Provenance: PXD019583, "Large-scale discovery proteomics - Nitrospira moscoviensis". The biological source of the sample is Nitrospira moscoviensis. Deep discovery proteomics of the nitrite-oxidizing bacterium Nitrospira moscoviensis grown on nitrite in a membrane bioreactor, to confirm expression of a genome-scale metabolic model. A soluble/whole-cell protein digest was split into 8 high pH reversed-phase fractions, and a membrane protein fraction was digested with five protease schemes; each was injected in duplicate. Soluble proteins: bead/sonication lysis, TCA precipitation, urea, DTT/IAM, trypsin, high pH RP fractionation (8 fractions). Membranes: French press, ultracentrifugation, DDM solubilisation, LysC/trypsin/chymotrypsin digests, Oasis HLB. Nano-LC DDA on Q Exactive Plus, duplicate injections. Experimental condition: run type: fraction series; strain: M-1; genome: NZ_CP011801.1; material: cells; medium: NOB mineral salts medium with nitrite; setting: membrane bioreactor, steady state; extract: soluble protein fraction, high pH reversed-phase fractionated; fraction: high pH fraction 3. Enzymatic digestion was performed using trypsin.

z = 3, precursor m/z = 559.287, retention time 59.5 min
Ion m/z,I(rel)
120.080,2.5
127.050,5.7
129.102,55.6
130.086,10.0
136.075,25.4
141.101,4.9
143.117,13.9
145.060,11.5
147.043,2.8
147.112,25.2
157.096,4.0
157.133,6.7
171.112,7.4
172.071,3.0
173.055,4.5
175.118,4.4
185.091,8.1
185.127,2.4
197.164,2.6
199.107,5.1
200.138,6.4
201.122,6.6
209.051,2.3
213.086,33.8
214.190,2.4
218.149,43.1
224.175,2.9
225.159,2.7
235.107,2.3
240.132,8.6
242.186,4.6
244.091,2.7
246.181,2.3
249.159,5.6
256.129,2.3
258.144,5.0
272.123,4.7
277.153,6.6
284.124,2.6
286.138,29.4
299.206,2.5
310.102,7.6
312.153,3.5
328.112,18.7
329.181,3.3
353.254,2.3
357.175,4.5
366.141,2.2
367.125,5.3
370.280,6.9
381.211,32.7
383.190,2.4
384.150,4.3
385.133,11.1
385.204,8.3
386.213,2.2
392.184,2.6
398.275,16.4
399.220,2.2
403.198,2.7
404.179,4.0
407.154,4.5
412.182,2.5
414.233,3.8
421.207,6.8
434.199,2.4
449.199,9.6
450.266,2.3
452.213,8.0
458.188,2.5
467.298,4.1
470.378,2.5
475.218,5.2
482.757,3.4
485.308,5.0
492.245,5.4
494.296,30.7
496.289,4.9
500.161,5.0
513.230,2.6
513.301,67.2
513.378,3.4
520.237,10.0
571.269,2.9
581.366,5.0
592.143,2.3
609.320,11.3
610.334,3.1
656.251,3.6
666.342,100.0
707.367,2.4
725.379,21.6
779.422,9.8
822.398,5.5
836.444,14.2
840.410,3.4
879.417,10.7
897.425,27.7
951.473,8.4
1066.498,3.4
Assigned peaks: 147.112 y_1+ +K, 218.149 y_2+ +A, 381.211 y_3+ +Y, 494.296 y_4+ +L, 609.320 y_5+ +D, 666.342 y_6+ +G, 779.422 y_7+ +I, 836.444 y_8+ +G, 951.473 y_9+ +N(+0.98), 1066.498 y_10+ +D, 242.186 b_2+ +KL, 299.206 b_3+ +G, 398.275 b_4+ +V, 513.301 b_5+ +D, 725.379 b_7+ +PD, 840.410 b_8+ +N(+0.98), 897.425 b_9+ +G, 129.102 y_1-H2O+, 130.086 y_1-NH3+, 200.138 y_2-H2O+, 201.122 y_2-NH3+, 224.175 b_2-H2O+, 225.159 b_2-NH3+, 141.101 b_3-H2O++, 707.367 b_7-H2O+, 822.398 b_8-H2O+, 879.417 b_9-H2O+, 214.190 a_2+, 370.280 a_4+, 485.308 a_5+, 143.117 int(LG-CO), 145.060 int(N(+0.98)G-CO), 157.096 int(GV), 171.112 int(LG), 173.055 int(N(+0.98)G), 185.091 int(DP-CO), 213.086 int(DP), 235.107 int(YA), 249.159 int(LY-CO), 272.123 int(GVD), 277.153 int(LY), 286.138 int(N(+0.98)GI), 312.153 int(VDP), 328.112 int(DPD), 385.133 int(PDN(+0.98)G), 385.204 int(LGVD), 399.220 int(IGDL), 449.199 int(GDLY), 136.075 imm(Y)
ID: KLGVDPDN(+0.98)GIGDLYAK - 0.99
Modified residues: deamidation on N8; Explained intensity: 79%; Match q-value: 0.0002; Source protein: Isocitrate dehydrogenase [NADP] (idh, A0A0K2G8E9); Order not shown by the fragments: K1-L2